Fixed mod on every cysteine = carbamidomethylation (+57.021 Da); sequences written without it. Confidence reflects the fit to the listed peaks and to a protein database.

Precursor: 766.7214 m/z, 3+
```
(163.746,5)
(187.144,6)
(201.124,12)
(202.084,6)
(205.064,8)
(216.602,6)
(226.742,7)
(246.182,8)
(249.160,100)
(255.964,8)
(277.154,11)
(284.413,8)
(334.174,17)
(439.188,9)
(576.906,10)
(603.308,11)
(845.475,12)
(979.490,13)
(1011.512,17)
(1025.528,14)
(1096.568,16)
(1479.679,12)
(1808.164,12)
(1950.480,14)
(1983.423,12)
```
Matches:
1. LYGM[+15.9949]VTLDQIHEIM[+15.9949]QTFVK [0.60]
2. something unlisted [0.40]
Neutral mass: 2297.142 Da
Peak labels:
int VT 201.124
int GM[+15.9949] 205.064
y2 246.182
a2 249.160
b2 277.154
b3 334.174
y8 1011.512

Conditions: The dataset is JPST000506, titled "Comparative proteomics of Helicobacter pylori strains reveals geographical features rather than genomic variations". Sample details: organism: Helicobacter pylori. The protease here was trypsin.